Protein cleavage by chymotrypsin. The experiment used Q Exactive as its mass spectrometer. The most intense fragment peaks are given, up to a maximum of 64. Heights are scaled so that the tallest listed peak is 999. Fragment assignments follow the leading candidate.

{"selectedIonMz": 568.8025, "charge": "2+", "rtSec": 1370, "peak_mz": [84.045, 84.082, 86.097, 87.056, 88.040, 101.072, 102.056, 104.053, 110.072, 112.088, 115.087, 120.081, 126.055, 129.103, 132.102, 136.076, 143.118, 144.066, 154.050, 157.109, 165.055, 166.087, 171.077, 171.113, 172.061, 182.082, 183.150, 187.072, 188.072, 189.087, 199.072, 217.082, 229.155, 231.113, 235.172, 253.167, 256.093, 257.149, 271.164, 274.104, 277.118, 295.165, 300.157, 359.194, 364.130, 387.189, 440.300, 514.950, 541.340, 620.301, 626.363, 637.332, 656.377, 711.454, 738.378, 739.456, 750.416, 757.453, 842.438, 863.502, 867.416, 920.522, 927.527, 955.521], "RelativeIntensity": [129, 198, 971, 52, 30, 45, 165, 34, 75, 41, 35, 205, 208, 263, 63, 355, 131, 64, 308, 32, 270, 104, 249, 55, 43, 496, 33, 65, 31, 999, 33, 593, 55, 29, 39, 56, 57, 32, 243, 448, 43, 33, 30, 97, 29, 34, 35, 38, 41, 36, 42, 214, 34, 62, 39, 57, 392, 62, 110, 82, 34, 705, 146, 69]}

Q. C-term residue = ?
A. That is tyrosine (Y).

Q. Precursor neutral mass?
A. 1135.590 Da [(m/z − 1.00728) × 2].

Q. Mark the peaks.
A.
- y_1, 182.08
- y_2, 295.17
- y_5, 637.33
- y_6, 750.42
- y_7, 863.50
- y_8, 920.52
- b_2, 217.08
- b_3, 274.10
- b_4, 387.19
- b_6, 656.38
- b_8, 842.44
- b_9, 955.52
- y_5-17, 620.30
- b_2-18, 199.07
- b_3-18, 256.09
- a_2, 189.09
- a_4, 359.19
- a_9, 927.53
- int GL-28, 143.12
- int GL, 171.11
- int EG, 187.07
- int EGL, 300.16
- int GLIR, 440.30
- immonium E-18, 84.05
- immonium L/I, 86.10
- immonium E, 102.06
- immonium R-17, 112.09
- immonium Y, 136.08

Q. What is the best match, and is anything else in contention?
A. SEGLIREGLY 0.99

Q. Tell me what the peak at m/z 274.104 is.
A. The ion observed at m/z 274.104 is b_3. It represents the first 3 residues (SEG), charge 1+.

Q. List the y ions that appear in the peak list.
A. y1, y2, y5, y6, y7 and y8.